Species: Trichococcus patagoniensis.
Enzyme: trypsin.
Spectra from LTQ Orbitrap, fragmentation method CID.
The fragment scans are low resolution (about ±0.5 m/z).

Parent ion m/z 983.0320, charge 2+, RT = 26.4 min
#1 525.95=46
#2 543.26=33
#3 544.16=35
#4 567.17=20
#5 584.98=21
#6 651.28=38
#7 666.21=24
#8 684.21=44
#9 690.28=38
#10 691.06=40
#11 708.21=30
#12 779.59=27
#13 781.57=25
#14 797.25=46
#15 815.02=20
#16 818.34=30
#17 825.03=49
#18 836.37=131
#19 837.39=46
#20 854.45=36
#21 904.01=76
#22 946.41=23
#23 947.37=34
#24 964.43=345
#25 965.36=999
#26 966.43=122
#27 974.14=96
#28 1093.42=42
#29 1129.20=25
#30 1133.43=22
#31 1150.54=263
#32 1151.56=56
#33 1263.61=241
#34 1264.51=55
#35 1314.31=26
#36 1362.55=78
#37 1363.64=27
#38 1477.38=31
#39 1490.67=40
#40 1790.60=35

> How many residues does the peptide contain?
19 residues in total.

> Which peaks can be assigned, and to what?
651.28 [y5]; 836.37 [y7 +GK]; 965.36 [y8 +E]; 1093.42 [y9 +Q]; 1150.54 [y10 +G]; 1263.61 [y11 +L]; 1362.55 [y12 +V]; 1490.67 [y13 +Q]; 825.03 [y15(2+) +SA]; 904.01 [y17(2+) +GT]; 818.34 [y7-H2O]; 947.37 [y8-H2O]; 1133.43 [y10-NH3]; 584.98 [b7-H2O]; 684.21 [b8-H2O]; 797.25 [b9-H2O]; 974.14 [precursor-H2O(2+)]; 837.39 [y7+i]; 966.43 [y8+i]; 1151.56 [y10+i]; 1264.51 [y11+i]; 1363.64 [y12+i]

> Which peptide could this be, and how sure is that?
* SAGTSAQVLGQEGKYTLVR 0.99

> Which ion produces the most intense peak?
The ion y8 gives the peak at m/z 965.36; it corresponds to the last 8 residues (EGKYTLVR), charge 1+.